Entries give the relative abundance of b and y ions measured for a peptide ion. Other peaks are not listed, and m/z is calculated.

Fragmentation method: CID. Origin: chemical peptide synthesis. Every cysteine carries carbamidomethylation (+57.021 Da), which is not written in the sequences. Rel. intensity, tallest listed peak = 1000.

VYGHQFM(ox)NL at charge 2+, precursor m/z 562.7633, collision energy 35
(229.11, 47) [b4++] (246.14, 87) [y2] (263.14, 67) [b2] (293.14, 5) [b5++] (320.16, 8) [b3] (393.18, 61) [y3]
(403.19, 16) [y6++] (440.19, 252) [b7++] (457.22, 87) [b4] (497.22, 683) [b8++] (513.23, 131) [y8++] (540.25, 1000) [y4]
(585.28, 54) [b5] (668.31, 49) [y5] (732.35, 118) [b6] (805.37, 8) [y6] (862.39, 202) [y7] (879.38, 331) [b7]
(993.42, 44) [b8] (1025.45, 14) [y8]

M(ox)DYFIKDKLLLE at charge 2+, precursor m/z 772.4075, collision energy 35
(261.14, 149) [y2] (263.07, 175) [b2] (374.23, 37) [y3] (426.13, 625) [b3] (429.77, 11) [y7++] (465.21, 1) [b7++]
(486.31, 26) [y8++] (487.31, 28) [y4] (529.25, 15) [b8++] (559.84, 27) [y9++] (573.20, 309) [b4] (585.80, 111) [b9++]
(615.41, 144) [y5] (641.38, 688) [y10++] (642.34, 364) [b10++] (686.29, 268) [b5] (698.88, 1000) [b11++] (698.89, 1000) [y11++]
(730.43, 207) [y6] (814.38, 27) [b6] (858.53, 579) [y7] (929.41, 157) [b7] (971.61, 817) [y8] (1057.50, 142) [b8]
(1118.68, 234) [y9] (1170.59, 219) [b9] (1281.75, 65) [y10] (1283.67, 377) [b10] (1396.75, 20) [b11] (1396.77, 20) [y11]

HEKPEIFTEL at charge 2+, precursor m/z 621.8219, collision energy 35
(261.14, 51) [y2] (267.11, 80) [b2] (311.15, 7) [b5++] (362.19, 99) [y3] (367.70, 18) [b6++] (395.20, 44) [b3]
(441.23, 36) [b7++] (491.75, 236) [b8++] (492.26, 76) [b4] (509.26, 110) [y4] (553.29, 20) [y9++] (556.27, 1000) [b9++]
(621.30, 2) [b5] (622.34, 1) [y5] (734.38, 246) [b6] (751.39, 10) [y6] (848.44, 59) [y7] (881.45, 344) [b7]
(976.53, 114) [y8] (982.50, 163) [b8] (1105.58, 74) [y9] (1111.54, 20) [b9]

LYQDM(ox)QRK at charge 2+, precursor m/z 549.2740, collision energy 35
(277.15, 252) [b2] (289.66, 44) [y4++] (303.21, 65) [y2] (347.17, 5) [y5++] (405.21, 146) [b3] (411.20, 710) [y6++]
(431.27, 120) [y3] (476.22, 70) [b7++] (492.73, 1000) [y7++] (520.24, 471) [b4] (578.31, 757) [y4] (667.28, 39) [b5]
(693.33, 576) [y5] (795.33, 44) [b6] (821.39, 642) [y6] (951.44, 156) [b7] (984.46, 31) [y7]

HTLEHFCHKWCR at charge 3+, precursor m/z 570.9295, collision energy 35
(168.08, 1) [y2++] (175.12, 29) [y1] (176.60, 3) [b3++] (239.11, 121) [b2] (241.12, 6) [b4++] (261.12, 7) [y3++]
(309.65, 14) [b5++] (325.17, 18) [y4++] (335.15, 44) [y2] (352.20, 10) [b3] (383.19, 29) [b6++] (393.70, 188) [y5++]
(463.20, 142) [b7++] (473.71, 144) [y6++] (481.24, 73) [b4] (521.23, 355) [y3] (531.73, 60) [b8++] (547.24, 381) [y7++]
(595.78, 130) [b9++] (615.77, 218) [y8++] (618.30, 99) [b5] (649.32, 203) [y4] (680.30, 132) [y9++] (688.82, 30) [b10++]
(736.84, 911) [y10++] (765.37, 54) [b6] (768.83, 41) [b11++] (786.38, 159) [y5] (787.36, 1000) [y11++] (925.40, 26) [b7]
(946.41, 79) [y6] (1062.46, 14) [b8] (1093.48, 29) [y7] (1190.55, 2) [b9] (1230.54, 1) [y8]

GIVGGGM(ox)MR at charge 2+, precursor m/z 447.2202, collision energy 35
(171.11, 93) [b2] (175.12, 11) [y1] (270.18, 171) [b3] (284.12, 2) [y5++] (306.16, 17) [y2] (312.63, 4) [y6++]
(327.20, 94) [b4] (362.17, 1000) [y7++] (384.22, 42) [b5] (453.19, 9) [y3] (510.22, 63) [y4] (567.24, 198) [y5]
(588.28, 16) [b7] (624.26, 580) [y6] (719.32, 12) [b8] (723.33, 203) [y7]

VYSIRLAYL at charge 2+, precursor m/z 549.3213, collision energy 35
(263.14, 235) [b2] (295.17, 744) [y2] (318.20, 3) [y5++] (350.17, 43) [b3] (366.20, 32) [y3] (402.24, 46) [b7++]
(418.26, 86) [y7++] (463.26, 32) [b4] (479.29, 65) [y4] (483.77, 799) [b8++] (499.79, 45) [y8++] (619.36, 151) [b5]
(635.39, 73) [y5] (732.44, 61) [b6] (748.47, 28) [y6] (803.48, 1000) [b7] (835.50, 827) [y7] (966.54, 250) [b8]
(998.57, 32) [y8]

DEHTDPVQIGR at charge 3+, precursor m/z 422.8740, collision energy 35
(173.12, 10) [y3++] (175.12, 11) [y1] (191.57, 1) [b3++] (232.14, 105) [y2] (237.15, 169) [y4++] (242.10, 8) [b4++]
(245.08, 6) [b2] (286.68, 2) [y5++] (299.61, 6) [b5++] (335.21, 43) [y6++] (345.22, 318) [y3] (348.14, 79) [b6++]
(382.14, 4) [b3] (392.72, 12) [y7++] (397.67, 671) [b7++] (443.24, 2) [y8++] (461.70, 466) [b8++] (473.28, 1000) [y4]
(483.18, 3) [b4] (511.77, 7) [y9++] (518.24, 117) [b9++] (546.75, 5) [b10++] (572.35, 6) [y5] (576.29, 10) [y10++]
(598.21, 38) [b5] (669.40, 5) [y6] (695.26, 183) [b6] (784.43, 1) [y7] (794.33, 119) [b7] (922.39, 15) [b8]

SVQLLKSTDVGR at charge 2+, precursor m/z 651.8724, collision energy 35
(187.11, 22) [b2] (232.14, 24) [y2] (315.17, 330) [b3] (317.66, 5) [y6++] (331.21, 761) [y3] (381.71, 26) [y7++]
(428.25, 378) [b4] (429.26, 73) [b8++] (438.25, 20) [y8++] (446.24, 77) [y4] (536.31, 4) [b10++] (541.33, 190) [b5]
(547.28, 138) [y5] (558.82, 299) [y10++] (608.36, 29) [y11++] (634.32, 1000) [y6] (669.43, 17) [b6] (756.46, 80) [b7]
(762.41, 864) [y7] (857.51, 28) [b8] (875.49, 447) [y8] (972.54, 615) [b9] (988.58, 218) [y9] (1071.60, 20) [b10]
(1116.64, 49) [y10] (1128.63, 10) [b11]

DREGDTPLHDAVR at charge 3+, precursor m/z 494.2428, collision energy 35
(173.12, 1) [y3++] (175.12, 19) [y1] (201.09, 1) [b3++] (229.60, 1) [b4++] (272.14, 5) [b2] (274.19, 7) [y2]
(287.12, 1) [b5++] (299.16, 163) [y5++] (337.64, 9) [b6++] (345.22, 76) [y3] (355.70, 36) [y6++] (386.17, 47) [b7++]
(401.18, 4) [b3] (404.23, 94) [y7++] (442.71, 10) [b8++] (454.75, 1000) [y8++] (458.20, 56) [b4] (460.25, 216) [y4]
(511.24, 31) [b9++] (540.78, 11) [y10++] (568.75, 68) [b10++] (573.23, 529) [b5] (597.31, 245) [y5] (604.27, 39) [b11++]
(605.30, 19) [y11++] (653.80, 24) [b12++] (674.27, 116) [b6] (710.39, 59) [y6] (771.33, 2) [b7] (807.45, 18) [y7]
(884.41, 108) [b8] (908.49, 1) [y8] (1021.47, 1) [b9] (1023.52, 1) [y9] (1080.54, 1) [y10] (1207.53, 1) [b11]

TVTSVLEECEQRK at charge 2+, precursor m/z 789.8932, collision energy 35
(302.17, 48) [b3] (303.21, 98) [y2] (389.20, 49) [b4] (425.20, 33) [y6++] (431.27, 127) [y3] (488.27, 45) [b5]
(546.26, 91) [y8++] (560.32, 94) [y4] (595.80, 65) [y9++] (601.36, 46) [b6] (639.31, 213) [y10++] (689.84, 1000) [y11++]
(720.35, 310) [y5] (730.40, 112) [b7] (739.37, 46) [y12++] (849.39, 380) [y6] (859.44, 63) [b8] (978.43, 525) [y7]
(1019.47, 19) [b9] (1091.52, 792) [y8] (1148.51, 16) [b10] (1190.58, 95) [y9] (1276.57, 8) [b11] (1277.62, 88) [y10]
(1378.66, 128) [y11] (1432.67, 61) [b12]